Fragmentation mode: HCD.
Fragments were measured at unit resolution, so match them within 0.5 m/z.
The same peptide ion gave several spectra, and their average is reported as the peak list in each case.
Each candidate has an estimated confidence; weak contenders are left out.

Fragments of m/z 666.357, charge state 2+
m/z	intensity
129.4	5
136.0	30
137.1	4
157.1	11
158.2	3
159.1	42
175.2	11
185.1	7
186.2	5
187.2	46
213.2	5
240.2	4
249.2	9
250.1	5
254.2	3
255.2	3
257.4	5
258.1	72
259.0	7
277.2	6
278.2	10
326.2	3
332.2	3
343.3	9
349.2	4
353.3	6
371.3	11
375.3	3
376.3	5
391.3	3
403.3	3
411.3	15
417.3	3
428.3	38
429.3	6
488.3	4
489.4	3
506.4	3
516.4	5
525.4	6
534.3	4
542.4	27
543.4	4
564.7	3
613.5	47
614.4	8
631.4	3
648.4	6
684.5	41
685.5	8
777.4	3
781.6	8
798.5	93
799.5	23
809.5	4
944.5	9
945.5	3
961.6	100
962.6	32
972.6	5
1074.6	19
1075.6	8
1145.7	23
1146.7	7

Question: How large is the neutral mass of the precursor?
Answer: From (m/z − 1.00728) × 2 we get 1330.699 Da.

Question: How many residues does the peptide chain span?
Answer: The peptide is 13 residues long.

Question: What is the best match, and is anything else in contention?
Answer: SVALYNAANPGVR - 99%

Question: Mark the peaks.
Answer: y1 +R (175.2), y4 +PGV (428.3), y5 +N (542.4), y6 +A (613.5), y7 +A (684.5), y8 +N (798.5), y9 +Y (961.6), y10 +L (1074.6), y11 +A (1145.7), b2 +SV (187.2), b3 +A (258.1), b4 +L (371.3), b5 +Y (534.3), b6 +N (648.4), y1-H2O (157.1), y4-NH3 (411.3), y5-NH3 (525.4), y9-NH3 (944.5), b3-H2O (240.2), b4-H2O (353.3), b5-H2O (516.4), b6-NH3 (631.4), a2 (159.1), a4 (343.3), a5 (506.4), imm Y (136.0), y4+i (429.3), y5+i (543.4), y6+i (614.4), y7+i (685.5), y8+i (799.5), y9-NH3+i (945.5), y9+i (962.6), y10+i (1075.6), y11+i (1146.7)

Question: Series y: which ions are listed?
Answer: y1, y4, y5, y6, y7, y8, y9, y10 and y11.

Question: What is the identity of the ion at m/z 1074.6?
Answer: For m/z 1074.6, the assignment is y10: the last 10 residues (LYNAANPGVR), charge 1+.